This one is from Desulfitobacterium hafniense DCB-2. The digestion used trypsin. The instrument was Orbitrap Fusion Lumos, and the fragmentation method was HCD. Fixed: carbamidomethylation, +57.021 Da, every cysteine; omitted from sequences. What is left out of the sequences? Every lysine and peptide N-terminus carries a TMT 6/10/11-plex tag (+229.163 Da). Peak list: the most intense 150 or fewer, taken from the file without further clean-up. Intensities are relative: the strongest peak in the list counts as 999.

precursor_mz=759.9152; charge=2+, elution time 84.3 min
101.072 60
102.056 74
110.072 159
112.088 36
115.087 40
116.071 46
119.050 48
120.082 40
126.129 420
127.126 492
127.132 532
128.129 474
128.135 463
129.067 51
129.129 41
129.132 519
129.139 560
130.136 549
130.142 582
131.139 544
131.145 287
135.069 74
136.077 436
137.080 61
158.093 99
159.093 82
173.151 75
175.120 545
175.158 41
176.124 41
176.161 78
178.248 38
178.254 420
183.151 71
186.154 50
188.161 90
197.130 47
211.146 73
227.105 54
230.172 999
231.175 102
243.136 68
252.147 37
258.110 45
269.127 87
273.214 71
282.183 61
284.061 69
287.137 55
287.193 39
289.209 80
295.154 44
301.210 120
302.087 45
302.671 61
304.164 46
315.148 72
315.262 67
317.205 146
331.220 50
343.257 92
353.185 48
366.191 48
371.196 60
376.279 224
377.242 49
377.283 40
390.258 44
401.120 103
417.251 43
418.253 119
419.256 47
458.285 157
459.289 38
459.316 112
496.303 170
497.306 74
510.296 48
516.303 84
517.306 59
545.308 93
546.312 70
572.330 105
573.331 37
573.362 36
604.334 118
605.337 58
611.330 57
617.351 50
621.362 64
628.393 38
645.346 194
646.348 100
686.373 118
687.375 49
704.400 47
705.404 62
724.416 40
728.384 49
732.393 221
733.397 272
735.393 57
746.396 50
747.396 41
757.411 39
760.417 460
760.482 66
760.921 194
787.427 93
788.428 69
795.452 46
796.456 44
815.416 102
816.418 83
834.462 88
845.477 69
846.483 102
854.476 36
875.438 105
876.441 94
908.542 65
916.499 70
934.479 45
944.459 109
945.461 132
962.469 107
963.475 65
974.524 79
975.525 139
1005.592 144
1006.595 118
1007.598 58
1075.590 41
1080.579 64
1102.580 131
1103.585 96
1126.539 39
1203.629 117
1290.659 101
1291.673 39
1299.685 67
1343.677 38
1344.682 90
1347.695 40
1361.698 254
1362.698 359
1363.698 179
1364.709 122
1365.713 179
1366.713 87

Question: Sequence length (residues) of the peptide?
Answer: It has 10 residues.

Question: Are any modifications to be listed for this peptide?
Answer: No modification to report.

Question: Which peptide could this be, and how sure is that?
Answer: STWQIEQLER
Confidence: 0.99

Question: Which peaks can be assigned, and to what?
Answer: 101.072 -> immonium Q, 102.056 -> immonium E, 112.088 -> immonium R-NH3, 126.129 -> reporter ion, 127.126 -> reporter ion, 127.132 -> reporter ion, 128.129 -> reporter ion, 128.135 -> reporter ion, 129.129 -> reporter ion, 129.132 -> reporter ion, 129.139 -> reporter ion, 130.136 -> reporter ion, 130.142 -> reporter ion, 131.139 -> reporter ion, 131.145 -> reporter ion, 158.093 -> y1-NH3, 159.093 -> immonium W, 175.120 -> y1, 176.124 -> y1 M+1, 230.172 -> tag ion, 231.175 -> tag ion M+1, 287.137 -> y2-NH3, 289.209 -> a1, 304.164 -> y2, 317.205 -> b1, 390.258 -> a2, 417.251 -> y3, 418.253 -> b2, 419.256 -> b2 M+1, 545.308 -> y4, 546.312 -> y4 M+1, 604.334 -> b3, 605.337 -> b3 M+1, 704.400 -> a4, 732.393 -> b4, 845.477 -> b5, 974.524 -> b6, 1102.580 -> b7, 1103.585 -> b7 M+1

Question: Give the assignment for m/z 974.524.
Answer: Ion: b6. m/z: 974.524. Corresponds to the first 6 residues (STWQIE), charge 1+.

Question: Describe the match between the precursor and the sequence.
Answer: The calculated m/z equals 759.9093; accordingly, the error equals +7.7 ppm.

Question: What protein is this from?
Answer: Asp/Glu/hydantoin racemase (Dhaf_0302, B8G0V0), residues 203 to 212.

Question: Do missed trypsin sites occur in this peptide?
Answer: Missed sites: 0.